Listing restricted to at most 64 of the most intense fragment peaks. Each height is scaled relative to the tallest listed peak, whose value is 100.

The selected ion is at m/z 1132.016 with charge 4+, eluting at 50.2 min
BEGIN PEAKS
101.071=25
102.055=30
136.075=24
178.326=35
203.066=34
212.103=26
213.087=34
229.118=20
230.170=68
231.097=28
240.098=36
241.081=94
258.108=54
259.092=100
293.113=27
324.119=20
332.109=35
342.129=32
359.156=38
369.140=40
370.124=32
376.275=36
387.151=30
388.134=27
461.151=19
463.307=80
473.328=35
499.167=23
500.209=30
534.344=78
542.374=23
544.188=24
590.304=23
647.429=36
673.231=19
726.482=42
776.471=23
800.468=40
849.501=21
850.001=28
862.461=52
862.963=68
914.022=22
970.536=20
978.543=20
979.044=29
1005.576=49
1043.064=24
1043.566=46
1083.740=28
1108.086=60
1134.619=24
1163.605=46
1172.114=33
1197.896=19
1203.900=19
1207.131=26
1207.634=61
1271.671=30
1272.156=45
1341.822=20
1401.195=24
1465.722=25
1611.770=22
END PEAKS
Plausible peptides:
#1 SDEETEQVEEQYEEEEEAQEEEEVQEEEK(tmt)PRPK(tmt) (confidence 0.90)
Neutral mass: 4524.035 Da | Stretches of unproven order: S1-D2, T5-E17, A18-E20, V24-E26, P30-R31
What each peak is:
101.07: immonium Q
102.06: immonium E
136.08: immonium Y
203.07: b2
230.17: cleaved tag
332.11: b3
359.16: internal TEQ
369.14: internal EEQ-H2O
370.12: internal EEE-H2O
376.28: y1
387.15: internal EEQ
388.13: internal EEE
461.15: b4
473.33: y2
542.37: y5 2+
544.19: b5-H2O
673.23: b6-H2O
726.48: y4
849.50: y10 2+
850.00: y10 2+ M+1
914.02: y11 2+
978.54: y12 2+
979.04: y12 2+ M+1
1043.06: y13 2+
1043.57: y13 2+ M+1
1083.74: y5
1207.13: y16 2+
1207.63: y16 2+ M+1
1341.82: y7

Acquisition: The sample analysed here came from Mus musculus. Sample conditions: strain: C57BL/6J; material: quadriceps muscle; extract: TiO2 phosphopeptide enrichment (acetyl-lysine flow-through); sex: female; mixed groups: young, aged, aged + Corylin, pooled reference. Digestion of the proteins employed trypsin. Source instrument: Orbitrap Fusion Lumos.